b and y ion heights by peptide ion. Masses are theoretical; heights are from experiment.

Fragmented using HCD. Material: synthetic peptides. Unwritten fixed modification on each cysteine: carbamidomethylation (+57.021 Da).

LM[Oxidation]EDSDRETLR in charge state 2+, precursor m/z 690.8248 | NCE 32
175.119=43.8% y1 | 261.127=6.2% b2 | 288.203=6.2% y2 |
337.701=62.5% y5(2+) | 389.251=15.6% y3 | 395.214=6.2% y6(2+) |
438.730=100.0% y7(2+) | 496.244=31.2% y8(2+) | 518.293=9.4% y4 |
560.765=12.5% y9(2+) | 674.394=12.5% y5 | 707.255=3.1% b6 |
1206.531=6.2% b10

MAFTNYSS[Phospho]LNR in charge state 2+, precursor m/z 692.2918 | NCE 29
175.119=24.0% y1 | 203.085=100.0% b2 | 289.162=19.0% y2 |
350.153=39.0% b3 | 402.246=11.0% y3 | 451.201=15.0% b4 |
517.719=9.0% y8(2+) | 569.244=20.0% y4 | 591.253=16.0% y9(2+) |
656.276=41.0% y5 | 819.340=51.0% y6 | 933.383=71.0% y7 |
1034.430=80.0% y8 | 1181.499=35.0% y9 | 1252.536=15.0% y10

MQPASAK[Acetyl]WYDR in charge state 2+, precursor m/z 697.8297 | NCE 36
175.119=25.0% y1 | 260.106=19.0% b2 | 290.146=3.0% y2 |
405.201=1.0% y5(2+) | 453.209=8.0% y3 | 568.280=9.0% y9(2+) |
639.289=16.0% y4 | 809.394=14.0% y5 | 880.431=13.0% y6 |
967.463=42.0% y7 | 1038.500=26.0% y8 | 1135.553=100.0% y9

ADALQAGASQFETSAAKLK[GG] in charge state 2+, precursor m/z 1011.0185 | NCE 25
187.071=5.0% b2 | 258.108=61.0% b3 | 261.156=50.0% y1 |
371.193=35.0% b4 | 374.240=45.0% y2 | 499.251=42.0% b5 |
502.335=38.0% y3 | 570.288=41.0% b6 | 573.372=23.0% y4 |
627.310=21.0% b7 | 644.409=16.0% y5 | 698.347=37.0% b8 |
731.441=28.0% y6 | 761.897=6.0% y14(2+) | 785.379=9.0% b9 |
825.926=38.0% y15(2+) | 832.489=36.0% y7 | 880.944=6.0% b18(2+) |
882.468=17.0% y16(2+) | 913.437=14.0% b10 | 917.987=12.0% y17(2+) |
961.531=31.0% y8 | 1060.506=14.0% b11 | 1108.600=41.0% y9 |
1189.548=10.0% b12 | 1236.658=21.0% y10 | 1323.690=79.0% y11 |
1394.727=25.0% y12 | 1448.665=7.0% b15 | 1451.749=100.0% y13 |
1519.702=6.0% b16 | 1522.786=68.0% y14 | 1650.845=15.0% y15 |
1760.881=9.0% b18

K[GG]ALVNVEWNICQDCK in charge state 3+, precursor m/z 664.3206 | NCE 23
147.113=13.0% y1 | 307.143=13.0% y2 | 314.182=2.0% b2 |
320.692=5.0% b5(2+) | 355.633=9.0% y5(2+) | 370.227=14.0% b6(2+) |
412.175=11.0% y6(2+) | 422.170=12.0% y3 | 427.266=7.0% b3 |
434.748=17.0% b7(2+) | 469.197=9.0% y7(2+) | 526.335=14.0% b4 |
527.788=20.0% b8(2+) | 550.229=15.0% y4 | 562.237=39.0% y8(2+) |
584.809=32.0% b9(2+) | 626.758=5.0% y9(2+) | 640.378=37.0% b5 |
641.351=32.0% b10(2+) | 710.260=100.0% y5 | 721.366=5.0% b11(2+) |
733.314=3.0% y11(2+) | 739.446=42.0% b6 | 823.344=41.0% y6 |
868.489=81.0% b7 | 922.925=4.0% b14(2+) | 937.387=50.0% y7 |
1054.568=9.0% b8 | 1123.466=38.0% y8 | 1168.611=14.0% b9 |
1252.509=4.0% y9 | 1281.695=3.0% b10